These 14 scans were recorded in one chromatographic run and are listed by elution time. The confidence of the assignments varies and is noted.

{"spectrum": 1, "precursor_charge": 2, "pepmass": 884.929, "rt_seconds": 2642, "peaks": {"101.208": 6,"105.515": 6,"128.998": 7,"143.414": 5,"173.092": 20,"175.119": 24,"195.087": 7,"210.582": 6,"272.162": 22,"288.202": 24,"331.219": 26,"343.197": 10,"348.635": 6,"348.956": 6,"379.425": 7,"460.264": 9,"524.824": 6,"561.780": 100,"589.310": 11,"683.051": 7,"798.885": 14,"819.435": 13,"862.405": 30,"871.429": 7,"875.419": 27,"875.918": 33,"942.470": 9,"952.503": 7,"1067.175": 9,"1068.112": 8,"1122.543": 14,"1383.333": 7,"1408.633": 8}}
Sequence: TAVATSDYAVAEEERR selected as M+1 (0.99)
Order not fixed by the main ion series: T1-A2, T5-D7, Y8-E12
Peak assignments: y1+ (175.12) | y2+ (331.22) | y3+ (460.26) | y4+ (589.31) | y9+ (1122.54) | y9++ (561.78) | b2+ (173.09) | b3+ (272.16) | b4+ (343.20) | y7-NH3+ (871.43) | y8-NH3+ (942.47) | y12-NH3+ (1408.63) | b9-H2O+ (862.41) | precursor-H2O++ (875.42) | precursor-NH3++ (875.92)

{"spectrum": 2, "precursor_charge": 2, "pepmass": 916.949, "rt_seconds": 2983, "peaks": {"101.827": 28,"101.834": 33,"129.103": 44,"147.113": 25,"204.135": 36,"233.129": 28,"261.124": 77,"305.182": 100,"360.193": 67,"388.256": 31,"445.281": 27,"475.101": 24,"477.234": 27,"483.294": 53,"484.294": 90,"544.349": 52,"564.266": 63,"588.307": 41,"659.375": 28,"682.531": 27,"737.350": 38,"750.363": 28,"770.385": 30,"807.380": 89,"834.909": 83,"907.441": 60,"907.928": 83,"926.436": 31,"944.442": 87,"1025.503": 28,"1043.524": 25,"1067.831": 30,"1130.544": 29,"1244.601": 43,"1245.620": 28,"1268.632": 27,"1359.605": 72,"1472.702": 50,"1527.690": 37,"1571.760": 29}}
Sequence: YPVIDNSVHGSVSGDTGK selected as M+1 (0.99)
Order not fixed by the main ion series: S11-V12, G14-D15
Peak assignments: y1+ (147.11) | y2+ (204.14) | y3+ (305.18) | y5+ (477.23) | y6+ (564.27) | y8+ (750.36) | y9+ (807.38) | y10+ (944.44) | y11+ (1043.52) | y12+ (1130.54) | y13+ (1244.60) | y14+ (1359.61) | y15+ (1472.70) | y16+ (1571.76) | y17++ (834.91) | b2+ (261.12) | b3+ (360.19) | b5+ (588.31) | b9+ (1025.50) | b12+ (1268.63) | b15+ (1527.69) | y1-H2O+ (129.10) | y10-H2O+ (926.44) | a2+ (233.13) | precursor-H2O++ (907.44) | precursor-NH3++ (907.93)

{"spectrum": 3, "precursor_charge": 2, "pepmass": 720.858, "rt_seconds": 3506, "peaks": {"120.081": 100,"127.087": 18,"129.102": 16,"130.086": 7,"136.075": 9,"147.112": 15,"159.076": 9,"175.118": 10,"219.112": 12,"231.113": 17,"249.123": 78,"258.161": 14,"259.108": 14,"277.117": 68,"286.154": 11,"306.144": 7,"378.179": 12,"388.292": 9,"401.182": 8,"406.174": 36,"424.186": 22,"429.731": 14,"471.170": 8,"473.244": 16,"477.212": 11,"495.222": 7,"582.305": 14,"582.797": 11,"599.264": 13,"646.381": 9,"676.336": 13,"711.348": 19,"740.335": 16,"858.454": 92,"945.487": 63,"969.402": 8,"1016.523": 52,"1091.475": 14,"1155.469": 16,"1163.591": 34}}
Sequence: EFFASPDEEKLK selected as M+1 (0.99)
Order not fixed by the main ion series: E1-F2, P6-D7, K10-L11
Peak assignments: y1+ (147.11) | y3+ (388.29) | y5+ (646.38) | y7+ (858.45) | y7++ (429.73) | y8+ (945.49) | y8++ (473.24) | y9+ (1016.52) | y10+ (1163.59) | y10++ (582.31) | b2+ (277.12) | b3+ (424.19) | b4+ (495.22) | y1-H2O+ (129.10) | y1-NH3+ (130.09) | b2-H2O+ (259.11) | b3-H2O+ (406.17) | b4-H2O+ (477.21) | a2+ (249.12) | precursor-H2O++ (711.35) | AS internal (159.08) | FA internal (219.11) | FAS internal (306.14) | PDEE internal (471.17) | PDEEK internal (599.26) | imm. F (120.08)

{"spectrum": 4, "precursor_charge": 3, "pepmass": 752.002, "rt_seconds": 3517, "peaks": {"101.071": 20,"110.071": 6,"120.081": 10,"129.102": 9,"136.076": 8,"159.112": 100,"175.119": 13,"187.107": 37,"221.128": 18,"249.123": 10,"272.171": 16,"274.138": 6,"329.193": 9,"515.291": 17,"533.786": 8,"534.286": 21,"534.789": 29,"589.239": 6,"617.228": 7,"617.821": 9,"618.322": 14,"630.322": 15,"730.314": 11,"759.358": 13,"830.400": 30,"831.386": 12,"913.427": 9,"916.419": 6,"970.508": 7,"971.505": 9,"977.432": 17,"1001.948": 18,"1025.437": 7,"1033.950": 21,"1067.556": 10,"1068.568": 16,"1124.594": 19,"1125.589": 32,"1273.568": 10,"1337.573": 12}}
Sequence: SVSYDNHITC[+57.0215]VM[+15.9949]AEDSVGPR selected as M+1 (0.99)
Order not fixed by the main ion series: S1-V2, Y4-I8, T9-V11, S16-V17
Peak assignments: y1+ (175.12) | y2+ (272.17) | y3+ (329.19) | y5+ (515.29) | y6+ (630.32) | y7+ (759.36) | y8+ (830.40) | y9+ (977.43) | y12+ (1337.57) | y18++ (1033.95) | b2+ (187.11) | b3+ (274.14) | b8+ (916.42) | y18-CH4SO++ (1001.95) | y18-NH3++ (1025.44) | a2+ (159.11) | imm. H (110.07) | imm. Y (136.08)

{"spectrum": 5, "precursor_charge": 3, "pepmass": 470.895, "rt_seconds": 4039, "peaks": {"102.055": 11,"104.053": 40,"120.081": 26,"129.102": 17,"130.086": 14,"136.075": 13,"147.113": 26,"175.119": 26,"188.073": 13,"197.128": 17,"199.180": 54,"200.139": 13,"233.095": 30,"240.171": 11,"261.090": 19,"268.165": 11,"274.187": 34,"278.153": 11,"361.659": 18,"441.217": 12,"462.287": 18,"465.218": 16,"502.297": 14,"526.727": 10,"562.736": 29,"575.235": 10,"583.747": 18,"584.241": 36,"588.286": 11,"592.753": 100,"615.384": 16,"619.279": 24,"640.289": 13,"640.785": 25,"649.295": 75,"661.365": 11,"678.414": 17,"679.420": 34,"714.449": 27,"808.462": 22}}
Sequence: LINENQPEFLR and a calcium ion in place of two protons (+37.947 Da), position not fixed by the fragments (0.30)
Peak assignments: y1+ (175.12) | y5+ (661.37) | y9++ (592.75) | y10++ (649.30) | y8-H2O++ (526.73) | y9-H2O++ (583.75) | y9-NH3++ (584.24) | y10-H2O++ (640.29) | y10-NH3++ (640.79) | a2+ (199.18) | precursor-NH3+++ (465.22) | imm. E (102.06) | imm. F (120.08)

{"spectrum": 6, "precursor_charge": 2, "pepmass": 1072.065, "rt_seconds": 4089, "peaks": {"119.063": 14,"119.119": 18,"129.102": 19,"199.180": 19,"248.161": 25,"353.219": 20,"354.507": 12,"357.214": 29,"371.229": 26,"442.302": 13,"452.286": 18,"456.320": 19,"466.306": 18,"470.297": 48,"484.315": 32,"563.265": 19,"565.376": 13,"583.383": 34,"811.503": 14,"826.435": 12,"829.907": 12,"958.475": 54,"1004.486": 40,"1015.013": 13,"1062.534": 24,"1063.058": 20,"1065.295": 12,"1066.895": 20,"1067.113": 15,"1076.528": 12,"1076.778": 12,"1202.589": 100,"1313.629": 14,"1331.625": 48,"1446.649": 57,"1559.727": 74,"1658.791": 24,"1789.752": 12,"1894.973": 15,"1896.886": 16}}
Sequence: IIGSLVIDEPTPSKEGEETK selected as M+1 (0.99)
Order not fixed by the main ion series: G3-S4, P10-T11, P12-E15, G16-E18, T19-K20
Peak assignments: y2+ (248.16) | y5+ (563.27) | y9+ (1004.49) | y11+ (1202.59) | y12+ (1331.63) | y13+ (1446.65) | y14+ (1559.73) | y15+ (1658.79) | y15++ (829.91) | y18++ (958.48) | y19++ (1015.01) | b4+ (371.23) | b5+ (484.32) | b6+ (583.38) | b8+ (811.50) | b18+ (1894.97) | y1-H2O+ (129.10) | y12-H2O+ (1313.63) | b4-H2O+ (353.22) | b5-H2O+ (466.31) | b6-H2O+ (565.38) | a2+ (199.18) | a5+ (456.32) | precursor-NH3++ (1063.06) | GSLV internal (357.21)

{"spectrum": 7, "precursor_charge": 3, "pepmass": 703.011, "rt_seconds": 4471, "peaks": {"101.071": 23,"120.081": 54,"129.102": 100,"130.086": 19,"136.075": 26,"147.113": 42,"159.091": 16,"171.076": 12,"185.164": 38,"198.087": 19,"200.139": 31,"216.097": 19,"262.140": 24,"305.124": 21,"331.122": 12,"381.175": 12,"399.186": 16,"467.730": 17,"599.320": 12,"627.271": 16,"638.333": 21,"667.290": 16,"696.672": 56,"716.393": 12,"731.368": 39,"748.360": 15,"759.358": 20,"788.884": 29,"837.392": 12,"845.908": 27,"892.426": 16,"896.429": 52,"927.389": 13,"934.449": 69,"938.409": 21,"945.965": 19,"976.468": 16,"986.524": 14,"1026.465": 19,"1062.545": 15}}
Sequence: QSVTNDWGGVKPAVFEEDK selected as M+1 (0.99)
Order not fixed by the main ion series: Q1-S2, G8-V10, A13-V14, F15-E17
Peak assignments: y1+ (147.11) | y2+ (262.14) | y5+ (667.29) | y7+ (837.39) | y8+ (934.45) | y8++ (467.73) | y9+ (1062.55) | y12++ (638.33) | y13++ (731.37) | y14++ (788.88) | y15++ (845.91) | y16++ (896.43) | y17++ (945.97) | b2+ (216.10) | y1-H2O+ (129.10) | y1-NH3+ (130.09) | y6-H2O+ (748.36) | b2-H2O+ (198.09) | b4-NH3+ (399.19) | b6-H2O+ (627.27) | b9-H2O+ (927.39) | b10-H2O+ (1026.47) | a1+ (101.07) | precursor-H2O+++ (696.67) | TND internal (331.12) | imm. F (120.08) | imm. W (159.09)

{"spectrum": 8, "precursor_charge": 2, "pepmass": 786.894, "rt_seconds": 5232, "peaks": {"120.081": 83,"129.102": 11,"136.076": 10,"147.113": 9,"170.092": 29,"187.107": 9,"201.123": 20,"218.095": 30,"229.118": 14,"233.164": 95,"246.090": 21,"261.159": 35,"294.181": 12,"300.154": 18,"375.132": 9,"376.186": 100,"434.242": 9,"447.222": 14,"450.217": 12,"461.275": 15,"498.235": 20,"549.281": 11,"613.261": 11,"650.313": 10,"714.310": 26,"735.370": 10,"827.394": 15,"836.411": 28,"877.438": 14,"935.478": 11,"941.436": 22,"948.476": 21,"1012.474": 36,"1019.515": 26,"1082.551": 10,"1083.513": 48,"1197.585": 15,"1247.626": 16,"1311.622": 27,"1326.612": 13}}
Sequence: FIDIAANLTDGM[+15.9949]FK selected as M+1 (0.99)
Order not fixed by the main ion series: F1-I2, G11-M12
Peak assignments: y1+ (147.11) | y2+ (294.18) | y4+ (498.24) | y5+ (613.26) | y6+ (714.31) | y7+ (827.39) | y8+ (941.44) | y9+ (1012.47) | y10+ (1083.51) | y12+ (1311.62) | b2+ (261.16) | b3+ (376.19) | y1-H2O+ (129.10) | y4-CH4SO+ (434.24) | y6-CH4SO+ (650.31) | y8-CH4SO+ (877.44) | y9-CH4SO+ (948.48) | y10-CH4SO+ (1019.52) | y12-CH4SO+ (1247.63) | a2+ (233.16) | ID-CO internal (201.12) | ID internal (229.12) | DIA internal (300.15) | imm. F (120.08)

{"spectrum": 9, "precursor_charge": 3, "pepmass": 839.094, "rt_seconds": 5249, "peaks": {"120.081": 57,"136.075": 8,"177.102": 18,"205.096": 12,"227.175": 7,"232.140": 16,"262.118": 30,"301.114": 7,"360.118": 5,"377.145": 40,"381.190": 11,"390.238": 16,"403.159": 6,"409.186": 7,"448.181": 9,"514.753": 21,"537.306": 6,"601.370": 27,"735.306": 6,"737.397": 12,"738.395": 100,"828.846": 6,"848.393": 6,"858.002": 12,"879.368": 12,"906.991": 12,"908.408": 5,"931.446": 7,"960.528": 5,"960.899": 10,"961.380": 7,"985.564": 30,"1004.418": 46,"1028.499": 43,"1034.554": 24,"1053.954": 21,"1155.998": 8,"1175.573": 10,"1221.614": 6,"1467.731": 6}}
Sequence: FNDAPSAPSVRPVS[+79.9663]PAQLPPFLK (0.50)
Peak assignments: y5+ (601.37) | y16++ (906.99) | y19++ (1034.55) | b2+ (262.12) | b3+ (377.15) | b4+ (448.18) | y3-NH3+ (390.24) | y16-H3PO4++ (858.00) | y19-H3PO4++ (985.56) | b3-NH3+ (360.12) | NDA internal (301.11) | imm. F (120.08)

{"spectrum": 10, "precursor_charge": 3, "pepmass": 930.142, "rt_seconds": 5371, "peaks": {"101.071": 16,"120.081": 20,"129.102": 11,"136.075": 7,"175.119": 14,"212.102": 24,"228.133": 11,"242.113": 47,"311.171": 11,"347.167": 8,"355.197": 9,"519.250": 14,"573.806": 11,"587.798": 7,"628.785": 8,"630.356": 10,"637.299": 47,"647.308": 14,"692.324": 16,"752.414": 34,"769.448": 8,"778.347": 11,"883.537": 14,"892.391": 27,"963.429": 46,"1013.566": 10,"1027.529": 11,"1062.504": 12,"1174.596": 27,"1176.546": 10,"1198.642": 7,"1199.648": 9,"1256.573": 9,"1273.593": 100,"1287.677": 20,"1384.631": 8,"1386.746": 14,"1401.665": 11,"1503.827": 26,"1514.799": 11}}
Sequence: IDKLGEIEEFIVQPNVANMQTAGDR selected as M+1 (0.99)
Order not fixed by the main ion series: I1-I7, T21-A22, G23-D24
Peak assignments: y1+ (175.12) | y3+ (347.17) | y5+ (519.25) | y6+ (647.31) | y7+ (778.35) | y8+ (892.39) | y9+ (963.43) | y10+ (1062.50) | y11+ (1176.55) | y12+ (1273.59) | y12++ (637.30) | b7+ (769.45) | b9+ (1027.53) | b10+ (1174.60) | b10++ (587.80) | b11+ (1287.68) | b12+ (1386.75) | b13+ (1514.80) | y12-NH3+ (1256.57) | y12-NH3++ (628.79) | y13-NH3+ (1384.63) | y13-H2O++ (692.32) | b7-NH3+ (752.41) | PN internal (212.10) | VQ internal (228.13) | PNV internal (311.17) | imm. Q (101.07) | imm. F (120.08)

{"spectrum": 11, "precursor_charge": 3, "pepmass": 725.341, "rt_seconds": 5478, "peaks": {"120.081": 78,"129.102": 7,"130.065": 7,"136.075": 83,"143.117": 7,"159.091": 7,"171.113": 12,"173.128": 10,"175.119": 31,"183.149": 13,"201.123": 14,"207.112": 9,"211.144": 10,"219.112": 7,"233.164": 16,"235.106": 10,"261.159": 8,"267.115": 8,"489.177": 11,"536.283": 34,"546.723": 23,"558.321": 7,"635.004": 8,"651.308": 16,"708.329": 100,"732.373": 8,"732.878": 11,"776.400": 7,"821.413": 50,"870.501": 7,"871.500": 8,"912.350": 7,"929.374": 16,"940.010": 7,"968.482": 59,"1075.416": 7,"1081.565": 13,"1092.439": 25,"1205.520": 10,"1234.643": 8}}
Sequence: VGGDC[+57.0215]PQTNYLFLGDFVDR selected as M+1 (0.99)
Order not fixed by the main ion series: V1-C5, P6-N9, F16-D18
Peak assignments: y1+ (175.12) | y4+ (536.28) | y5+ (651.31) | y6+ (708.33) | y7+ (821.41) | y8+ (968.48) | y9+ (1081.57) | b5+ (489.18) | b9+ (929.37) | b10+ (1092.44) | b11+ (1205.52) | b9-NH3+ (912.35) | b10-NH3+ (1075.42) | a2+ (129.10) | LG-CO internal (143.12) | LG internal (171.11) | LF-CO internal (233.16) | LF internal (261.16) | imm. F (120.08) | imm. Y (136.08)

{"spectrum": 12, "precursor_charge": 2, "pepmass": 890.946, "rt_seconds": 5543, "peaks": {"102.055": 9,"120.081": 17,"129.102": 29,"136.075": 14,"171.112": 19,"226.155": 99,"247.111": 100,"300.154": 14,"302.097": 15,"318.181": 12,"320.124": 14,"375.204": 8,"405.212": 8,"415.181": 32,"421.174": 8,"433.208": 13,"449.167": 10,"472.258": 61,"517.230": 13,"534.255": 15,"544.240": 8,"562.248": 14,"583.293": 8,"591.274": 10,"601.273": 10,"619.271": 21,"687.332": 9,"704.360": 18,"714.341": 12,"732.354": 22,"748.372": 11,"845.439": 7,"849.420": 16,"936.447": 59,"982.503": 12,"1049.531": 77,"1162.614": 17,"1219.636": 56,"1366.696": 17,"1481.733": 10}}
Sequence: LGEDFGIISTFEPKPM (0.99)
Order not fixed by the main ion series: L1-G2, F11-E12, P15-M16
Peak assignments: y2+ (247.11) | y3+ (375.20) | y4+ (472.26) | y6+ (748.37) | y7+ (849.42) | y8+ (936.45) | y9+ (1049.53) | y10+ (1162.61) | y11+ (1219.64) | y12+ (1366.70) | y13+ (1481.73) | b2+ (171.11) | b3+ (300.15) | b4+ (415.18) | b5+ (562.25) | b6+ (619.27) | b7+ (732.35) | b8+ (845.44) | y5-H2O+ (583.29) | b5-H2O+ (544.24) | b7-H2O+ (714.34) | a5+ (534.26) | a6+ (591.27) | a7+ (704.36) | PK internal (226.16) | GED internal (302.10) | FGI internal (318.18) | DFG internal (320.12) | DFGI internal (433.21) | GEDF internal (449.17) | imm. E (102.06) | imm. F (120.08)

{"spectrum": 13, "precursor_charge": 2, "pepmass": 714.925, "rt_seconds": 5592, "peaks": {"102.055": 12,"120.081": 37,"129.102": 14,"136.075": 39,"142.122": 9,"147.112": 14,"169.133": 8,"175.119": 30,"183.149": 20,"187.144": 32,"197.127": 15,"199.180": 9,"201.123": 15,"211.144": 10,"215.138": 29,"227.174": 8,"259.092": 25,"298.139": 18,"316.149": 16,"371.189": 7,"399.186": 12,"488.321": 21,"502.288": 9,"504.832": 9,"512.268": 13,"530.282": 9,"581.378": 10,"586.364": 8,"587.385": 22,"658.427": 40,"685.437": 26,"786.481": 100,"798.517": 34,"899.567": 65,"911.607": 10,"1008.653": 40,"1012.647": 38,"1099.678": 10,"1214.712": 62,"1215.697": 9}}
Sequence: LTN[+0.9840]SLIQAVSLLR (0.99)
Order not fixed by the main ion series: L1-T2, S10-L12
Peak assignments: y1+ (175.12) | y4+ (488.32) | y5+ (587.39) | y6+ (658.43) | y7+ (786.48) | y8+ (899.57) | y9+ (1012.65) | y10+ (1099.68) | y11+ (1214.71) | b2+ (215.14) | b5+ (530.28) | b2-H2O+ (197.13) | b4-H2O+ (399.19) | b5-H2O+ (512.27) | a2+ (187.14) | a5+ (502.29) | LI-CO internal (199.18) | SL internal (201.12) | LI internal (227.17) | N[+0.9840]SL-H2O internal (298.14) | N[+0.9840]SL internal (316.15)

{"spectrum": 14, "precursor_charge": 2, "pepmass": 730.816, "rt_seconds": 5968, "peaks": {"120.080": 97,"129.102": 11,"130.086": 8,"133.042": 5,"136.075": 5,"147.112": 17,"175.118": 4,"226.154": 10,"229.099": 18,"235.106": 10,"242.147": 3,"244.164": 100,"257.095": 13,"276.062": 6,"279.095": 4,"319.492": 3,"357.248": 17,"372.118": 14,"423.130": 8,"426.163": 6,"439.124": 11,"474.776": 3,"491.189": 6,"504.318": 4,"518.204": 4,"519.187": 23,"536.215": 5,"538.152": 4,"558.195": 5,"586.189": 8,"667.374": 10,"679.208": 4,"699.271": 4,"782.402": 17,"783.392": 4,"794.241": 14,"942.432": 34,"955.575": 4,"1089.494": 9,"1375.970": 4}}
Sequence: C[+39.9949]LDFC[+57.0215]DYFLPK (0.75)
Peak assignments: y1+ (147.11) | y2+ (244.16) | y3+ (357.25) | y4+ (504.32) | y5+ (667.37) | y6+ (782.40) | y7+ (942.43) | y8+ (1089.49) | b2+ (257.10) | b3+ (372.12) | b4+ (519.19) | b5+ (679.21) | b6+ (794.24) | y1-H2O+ (129.10) | y1-NH3+ (130.09) | y2-H2O+ (226.15) | a2+ (229.10) | a4+ (491.19) | C[+57.0215]D internal (276.06) | DY internal (279.10) | DFC[+57.0215] internal (423.13) | DYF internal (426.16) | C[+57.0215]DY internal (439.12) | LDFC[+57.0215] internal (536.22) | DFC[+57.0215]D internal (538.15) | FC[+57.0215]DY internal (586.19) | imm. F (120.08) | imm. C(cam) (133.04) | imm. Y (136.08)

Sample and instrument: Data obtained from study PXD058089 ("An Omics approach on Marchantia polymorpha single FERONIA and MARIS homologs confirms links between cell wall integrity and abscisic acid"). The biological source of the sample is Marchantia polymorpha. The proteins underwent trypsin digestion. MS/MS on Q Exactive Plus, fragmentation by HCD.